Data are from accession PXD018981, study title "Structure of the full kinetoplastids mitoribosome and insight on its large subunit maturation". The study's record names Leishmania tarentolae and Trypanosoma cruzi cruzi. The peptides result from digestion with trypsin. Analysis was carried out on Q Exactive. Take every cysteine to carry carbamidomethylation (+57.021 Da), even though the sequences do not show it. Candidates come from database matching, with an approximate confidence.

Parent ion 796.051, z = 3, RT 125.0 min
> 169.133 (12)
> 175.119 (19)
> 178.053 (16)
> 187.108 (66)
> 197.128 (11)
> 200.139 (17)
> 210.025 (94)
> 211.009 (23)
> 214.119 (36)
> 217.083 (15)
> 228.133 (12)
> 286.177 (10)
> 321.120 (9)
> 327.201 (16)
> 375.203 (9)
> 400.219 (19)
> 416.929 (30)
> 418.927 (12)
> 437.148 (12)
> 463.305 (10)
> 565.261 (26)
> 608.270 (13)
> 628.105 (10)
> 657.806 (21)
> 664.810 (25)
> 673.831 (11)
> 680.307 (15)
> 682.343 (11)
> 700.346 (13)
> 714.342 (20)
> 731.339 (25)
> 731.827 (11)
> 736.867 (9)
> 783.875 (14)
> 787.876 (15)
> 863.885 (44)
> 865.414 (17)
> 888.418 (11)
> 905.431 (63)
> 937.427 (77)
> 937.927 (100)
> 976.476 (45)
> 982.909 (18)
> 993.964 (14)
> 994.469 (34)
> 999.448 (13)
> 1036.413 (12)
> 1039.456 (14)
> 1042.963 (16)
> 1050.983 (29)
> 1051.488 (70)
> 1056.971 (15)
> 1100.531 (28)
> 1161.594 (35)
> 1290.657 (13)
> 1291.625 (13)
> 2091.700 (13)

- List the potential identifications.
  SVVNIFCEFEGKAPKDQMMR (prob. 99%)

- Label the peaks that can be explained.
  175.12 [y(1)] | 187.11 [b(2)] | 286.18 [b(3)] | 327.20 [internal VNI] | 375.20 [internal NIF] | 400.22 [b(4)] | 437.15 [internal FCE] | 565.26 [y(4)] | 783.88 [y(13)^2] | 863.89 [y(14)^2] | 888.42 [y(7)-NH3] | 905.43 [y(7)] | 937.43 [y(15)^2] | 937.93 [y(15)^2+i] | 976.48 [y(8)] | 993.96 [y(16)^2] | 1050.98 [y(17)^2] | 1051.49 [y(17)^2+i] | 1100.53 [y(18)^2] | 1161.59 [y(10)]

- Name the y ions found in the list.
  y1, y4, y7, y8, y10, y13, y14, y15, y16, y17 and y18.

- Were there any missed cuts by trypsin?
  Number missed: 2, directly after K12 and K15.

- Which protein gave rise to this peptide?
  Putative 2-oxoglutarate dehydrogenase subunit (C3747_9g293, A0A2V2XGN7, Trypanosoma cruzi), residues 298 to 317 (other genes whose proteins hold it: 2).